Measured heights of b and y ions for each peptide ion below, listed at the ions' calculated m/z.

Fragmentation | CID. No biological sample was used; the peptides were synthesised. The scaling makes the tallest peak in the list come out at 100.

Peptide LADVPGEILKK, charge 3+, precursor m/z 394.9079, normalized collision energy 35
147.113 1 y1
185.128 10 b2
251.192 1 y4^2
300.155 2 b3
388.292 2 y3
442.284 5 y8^2
499.798 100 y9^2
535.316 45 y10^2
784.493 4 y7

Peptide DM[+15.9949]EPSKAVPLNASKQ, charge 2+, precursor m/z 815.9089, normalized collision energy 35
263.070 2 b2
275.171 2 y2
362.203 5 y3
392.112 4 b3
433.241 4 y4
547.283 7 y5
576.197 4 b5
620.356 20 y12^2
635.311 5 b12^2
660.367 2 y6
678.827 2 b13^2
684.878 2 y13^2
704.292 2 b6
742.874 2 b14^2
757.420 100 y7
758.395 77 y14^2
775.329 25 b7
856.489 19 y8
874.398 81 b8
927.526 12 y9
971.450 1 b9
1055.621 2 y10
1084.534 9 b10
1142.653 1 y11
1198.577 7 b11
1239.706 15 y12
1269.614 14 b12
1356.646 14 b13
1484.741 5 b14

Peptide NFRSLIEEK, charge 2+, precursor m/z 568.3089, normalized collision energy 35
259.645 4 y4^2
262.119 1 b2
276.155 23 y2
405.198 7 y3
418.220 4 b3
437.753 2 y7^2
505.252 2 b4
511.287 5 y8^2
518.282 5 y4
618.336 10 b5
631.366 1 y5
718.398 6 y6
731.420 37 b6
860.462 100 b7
874.499 3 y7
989.505 39 b8

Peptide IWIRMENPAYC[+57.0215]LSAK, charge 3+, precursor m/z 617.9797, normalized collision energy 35
300.171 16 b2
305.182 2 y3
371.184 6 y6^2
413.255 2 b3
415.223 3 b6^2
418.266 4 y4
455.229 52 y8^2
472.245 17 b7^2
512.250 9 y9^2
520.771 14 b8^2
556.289 41 b9^2
569.356 5 b4
576.771 1 y10^2
578.297 16 y5
637.821 16 b10^2
642.292 1 y11^2
700.396 2 b5
717.836 3 b11^2
720.342 11 y12^2
741.360 77 y6
774.379 2 b12^2
776.884 100 y13^2
812.397 9 y7
817.895 2 b13^2
829.439 6 b6
853.413 2 b14^2
869.924 18 y14^2
909.450 16 y8
943.482 26 b7
1023.493 2 y9
1111.572 2 b9

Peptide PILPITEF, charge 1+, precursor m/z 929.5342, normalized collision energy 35
324.228 3 b3
396.177 4 y3
421.281 4 b4
534.365 13 b5
606.313 100 y5
635.413 9 b6
719.397 25 y6
764.455 34 b7